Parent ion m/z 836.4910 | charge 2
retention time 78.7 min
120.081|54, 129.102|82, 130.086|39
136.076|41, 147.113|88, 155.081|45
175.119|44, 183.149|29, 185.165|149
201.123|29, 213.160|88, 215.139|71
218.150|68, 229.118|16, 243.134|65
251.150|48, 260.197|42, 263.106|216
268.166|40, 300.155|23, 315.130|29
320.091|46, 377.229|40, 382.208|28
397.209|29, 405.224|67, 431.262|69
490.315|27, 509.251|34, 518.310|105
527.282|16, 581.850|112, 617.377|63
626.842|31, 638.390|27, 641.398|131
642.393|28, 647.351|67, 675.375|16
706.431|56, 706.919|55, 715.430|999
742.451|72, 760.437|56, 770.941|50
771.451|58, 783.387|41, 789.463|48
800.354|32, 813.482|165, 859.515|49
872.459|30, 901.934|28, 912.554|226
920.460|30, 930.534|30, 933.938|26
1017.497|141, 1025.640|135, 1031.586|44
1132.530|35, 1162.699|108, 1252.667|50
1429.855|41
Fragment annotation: y1+ +K 147.113; y2+ +L 260.197; y4+ +GN 431.262; y6+ +PI 641.398; y7+ +T 742.451; y8+ +A 813.482; y9+ +V 912.554; y10+ +L 1025.640; y11+ +H 1162.699; y11++ 581.850; y12++ +L 638.390; y14+ +PG 1429.855; y14++ 715.430; b2+ +IE 243.134; b4+ +PG 397.209; b6+ +LH 647.351; b7+ +L 760.437; b9+ +VA 930.534; b10+ +T 1031.586; y1-H2O+ 129.102; y1-NH3+ 130.086; y14-H2O++ 706.431; y14-NH3++ 706.919; y15-H2O++ 770.941; a2+ 215.139; PG internal 155.081; LV-CO internal 185.165; LV internal 213.160; LH internal 251.150; PGL internal 268.166; PIGN internal 382.208; PGLH internal 405.224; PGLHL internal 518.310; PGLHLV internal 617.377
ID: IEPGLHLVATPIGNLK - confident
Mods: none; Elemental formula: C77H130N20O21; Monoisotopic mass: 1670.9719 Da; Source protein: Ribosomal RNA small subunit methyltransferase I (rsmI, A0ABX6EE28); Observed mass: 1670.967 Da; Residues the ladder does not order: I1-E2, P3-G4, P11-I12, G13-N14

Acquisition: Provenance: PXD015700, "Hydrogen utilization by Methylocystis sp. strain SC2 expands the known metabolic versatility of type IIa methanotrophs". Organism: Methylocystis hydrogenophila. Sample conditions: strain: SC2; material: cells. Enzyme used for proteolysis: trypsin. Spectra from Q Exactive.